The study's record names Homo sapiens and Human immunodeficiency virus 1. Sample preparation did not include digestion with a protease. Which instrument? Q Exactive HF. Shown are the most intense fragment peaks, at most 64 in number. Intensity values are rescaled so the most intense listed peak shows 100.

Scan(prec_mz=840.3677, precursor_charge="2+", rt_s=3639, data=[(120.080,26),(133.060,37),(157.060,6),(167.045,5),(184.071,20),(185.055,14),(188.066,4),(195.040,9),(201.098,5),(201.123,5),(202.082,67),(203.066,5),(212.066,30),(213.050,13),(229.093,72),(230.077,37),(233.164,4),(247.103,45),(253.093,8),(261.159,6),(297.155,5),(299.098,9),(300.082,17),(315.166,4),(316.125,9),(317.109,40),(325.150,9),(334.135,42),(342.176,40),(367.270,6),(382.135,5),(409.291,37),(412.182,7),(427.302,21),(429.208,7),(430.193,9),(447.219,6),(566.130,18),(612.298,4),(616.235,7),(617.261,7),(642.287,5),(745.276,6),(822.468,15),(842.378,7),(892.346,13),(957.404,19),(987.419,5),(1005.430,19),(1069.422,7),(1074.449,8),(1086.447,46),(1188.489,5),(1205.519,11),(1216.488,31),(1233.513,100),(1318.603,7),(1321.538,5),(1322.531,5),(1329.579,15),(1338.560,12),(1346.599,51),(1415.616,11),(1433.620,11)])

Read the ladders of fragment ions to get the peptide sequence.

The uncharged mass of the precursor at m/z 840.3677 (2+) is 1678.721 Da.

Series: y; read from: C-terminus; start: water plus a proton (19.018):
y1 133.060: +114.042 = N
y2 247.103: +114.043 = N
y3 334.135: +87.032 = S
y4 447.219: +113.084 = L/I
y? 1338.560: +891.341 = a gap of unknown composition
Gap from the last y ion to MH+: 341.17 = a gap of unknown composition

The b series is read from the N-terminus and starts from a proton (1.007):
b2 229.093: +228.086 = a gap that fits M + P, or N + N (order open)
b3 342.176: +113.083 = L/I
b4 429.208: +87.032 = S
b? 842.378: +413.170 = a gap of unknown composition
b? 957.404: +115.026 = D
b? 1086.447: +129.043 = E
b? 1233.513: +147.066 = F
b? 1346.599: +113.086 = L/I
b? 1433.620: +87.021 = S
From the final b ion to the whole peptide (MH+ minus water): 228.10 = a gap that fits D + L/I, or E + V, or M + P, or N + N (order open)

Result: (228.086 Da)LS(413.170 Da)DEFLSNN, incomplete where a mass is shown. I and L are not distinguished.

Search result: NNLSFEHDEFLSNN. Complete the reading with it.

Gap 228.086 -> NN (228.086)
Gap 413.170 -> FEH (413.170)
Its calculated mass is 1678.722 Da, and the precursor gives 1678.721.

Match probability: 99%
Matched peaks:
133.060: y1
247.103: y2
334.135: y3
447.219: y4
1338.560: y11
229.093: b2
342.176: b3
429.208: b4
842.378: b7
957.404: b8
1086.447: b9
1233.513: b10
617.261: b10++
1346.599: b11
1433.620: b12
230.077: y2-NH3
316.125: y3-H2O
317.109: y3-NH3
430.193: y4-NH3
1321.538: y11-NH3
212.066: b2-NH3
325.150: b3-NH3
412.182: b4-NH3
1069.422: b9-NH3
1216.488: b10-NH3
1329.579: b11-NH3
1415.616: b12-H2O
201.098: a2
1205.519: a10
1318.603: a11
184.071: int(SN-H2O)
201.123: int(LS)
202.082: int(SN)
233.164: int(FL-CO)
253.093: int(HD)
261.159: int(FL)
297.155: int(NLS-H2O)
315.166: int(NLS)
382.135: int(EHD)
120.080: imm. F
1322.531: y11-NH3 M+1